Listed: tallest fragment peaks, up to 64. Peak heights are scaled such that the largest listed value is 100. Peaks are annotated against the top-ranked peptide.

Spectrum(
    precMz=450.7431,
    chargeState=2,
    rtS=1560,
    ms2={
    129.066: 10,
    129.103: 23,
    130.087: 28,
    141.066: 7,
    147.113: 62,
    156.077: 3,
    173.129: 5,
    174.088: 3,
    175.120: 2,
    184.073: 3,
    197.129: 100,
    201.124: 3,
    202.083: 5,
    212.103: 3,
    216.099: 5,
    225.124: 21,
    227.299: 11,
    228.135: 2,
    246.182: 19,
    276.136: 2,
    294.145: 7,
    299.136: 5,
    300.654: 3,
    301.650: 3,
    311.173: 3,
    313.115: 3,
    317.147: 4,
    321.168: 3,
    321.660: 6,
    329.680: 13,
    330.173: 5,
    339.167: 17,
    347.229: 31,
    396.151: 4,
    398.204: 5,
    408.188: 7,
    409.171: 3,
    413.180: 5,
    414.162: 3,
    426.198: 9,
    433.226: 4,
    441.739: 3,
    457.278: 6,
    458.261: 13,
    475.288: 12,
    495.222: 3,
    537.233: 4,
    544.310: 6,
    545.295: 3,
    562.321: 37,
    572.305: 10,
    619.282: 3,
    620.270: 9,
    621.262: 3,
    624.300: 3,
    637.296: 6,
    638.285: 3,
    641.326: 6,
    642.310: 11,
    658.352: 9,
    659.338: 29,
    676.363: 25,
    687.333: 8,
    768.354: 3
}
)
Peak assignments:
* 147.113 = y1 +K
* 246.182 = y2 +V
* 347.229 = y3 +T
* 475.288 = y4 +Q
* 562.321 = y5 +S
* 676.363 = y6 +N
* 225.124 = b2 +[Glu->pyro-Glu]-EL
* 339.167 = b3 +N
* 426.198 = b4 +S
* 129.103 = y1-H2O
* 130.087 = y1-NH3
* 457.278 = y4-H2O
* 458.261 = y4-NH3
* 544.310 = y5-H2O
* 545.295 = y5-NH3
* 658.352 = y6-H2O
* 659.338 = y6-NH3
* 329.680 = y6-H2O++
* 330.173 = y6-NH3++
* 408.188 = b4-H2O
* 409.171 = b4-NH3
* 537.233 = b5-NH3
* 637.296 = b6-H2O
* 638.285 = b6-NH3
* 197.129 = a2
* 311.173 = a3
* 398.204 = a4
* 441.739 = precursor-H2O++
* 173.129 = int(TV-CO)
* 174.088 = int(NS-CO)
* 184.073 = int(NS-H2O)
* 201.124 = int(TV)
* 202.083 = int(NS)
* 216.099 = int(SQ)
* 228.135 = int(LN)
* 299.136 = int(SQT-H2O)
* 317.147 = int(SQT)
Sequence: [Glu->pyro-Glu]-ELNSQTVK
Posterior probability: 0.75
Lower-ranked matches: none

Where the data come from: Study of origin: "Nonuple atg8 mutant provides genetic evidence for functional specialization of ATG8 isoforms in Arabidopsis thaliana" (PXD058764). The sample was obtained from Arabidopsis thaliana. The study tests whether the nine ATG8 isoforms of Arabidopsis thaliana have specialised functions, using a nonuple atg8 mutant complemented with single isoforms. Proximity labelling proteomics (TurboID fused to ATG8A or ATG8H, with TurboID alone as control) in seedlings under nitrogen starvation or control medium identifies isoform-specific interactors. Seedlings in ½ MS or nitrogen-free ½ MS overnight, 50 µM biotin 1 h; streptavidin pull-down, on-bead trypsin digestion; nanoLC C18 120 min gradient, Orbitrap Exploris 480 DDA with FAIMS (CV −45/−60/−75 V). Sample details: strain: Col-0; material: seedlings, 7-day-old; extract: streptavidin pull-down of biotinylated proteins, on-bead trypsin digest. For digestion, trypsin was used. Recorded with HCD fragmentation (instrument: Orbitrap Exploris 480).